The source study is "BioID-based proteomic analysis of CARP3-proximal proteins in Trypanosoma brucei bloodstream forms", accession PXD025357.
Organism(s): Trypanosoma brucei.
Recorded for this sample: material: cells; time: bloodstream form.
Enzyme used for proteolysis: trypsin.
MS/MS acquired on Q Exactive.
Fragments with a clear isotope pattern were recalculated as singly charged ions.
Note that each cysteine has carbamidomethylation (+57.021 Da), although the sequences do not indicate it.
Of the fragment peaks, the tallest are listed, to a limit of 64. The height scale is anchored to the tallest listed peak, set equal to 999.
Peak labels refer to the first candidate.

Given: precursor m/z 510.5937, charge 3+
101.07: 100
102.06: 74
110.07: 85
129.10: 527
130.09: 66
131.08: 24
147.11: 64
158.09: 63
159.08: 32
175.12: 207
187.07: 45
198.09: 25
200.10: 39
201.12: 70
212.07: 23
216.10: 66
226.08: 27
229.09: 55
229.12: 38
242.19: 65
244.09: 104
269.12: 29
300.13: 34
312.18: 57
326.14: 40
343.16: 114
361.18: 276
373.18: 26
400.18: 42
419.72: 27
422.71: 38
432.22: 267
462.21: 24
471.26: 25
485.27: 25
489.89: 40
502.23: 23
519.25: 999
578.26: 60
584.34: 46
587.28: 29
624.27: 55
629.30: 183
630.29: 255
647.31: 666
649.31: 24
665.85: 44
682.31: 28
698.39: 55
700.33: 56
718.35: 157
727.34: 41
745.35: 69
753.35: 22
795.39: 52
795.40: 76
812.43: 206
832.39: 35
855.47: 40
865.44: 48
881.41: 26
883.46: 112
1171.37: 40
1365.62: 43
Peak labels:
y_1 175.12
y_3 361.18
y_4 432.22
y_5 519.25
y_6 647.31
y_7 718.35
y_8 832.39
b_2 242.19
b_4 485.27
b_5 584.34
b_6 698.39
b_7 812.43
b_8 883.46
y_1-NH3 158.09
y_5-NH3 502.23
y_6-H2O 629.30
y_6-NH3 630.29
y_7-H2O 700.33
b_7-NH3 795.40
a_8 855.47
int SA-CO 131.08
int SA 159.08
int GE 187.07
int QS-H2O 198.09
int AQ 200.10
int EV-CO 201.12
int QS 216.10
int NE-H2O 226.08
int NN 229.09
int EV 229.12
int NE 244.09
int NNA 300.13
int NEV 343.16
int KNEV 471.26
Imm-Q 101.07
Imm-E 102.06
Ranked matches:
- IKNEVNNAQSAGER: 0.98
PTMs: none
Formula: C61H104N22O24
Share of listed intensity explained: 74%
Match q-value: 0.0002
Taxon: Trypanosoma brucei
Measured neutral mass: 1528.759 Da
Stretches of unproven order: I1-K2, N3-E4, G12-E13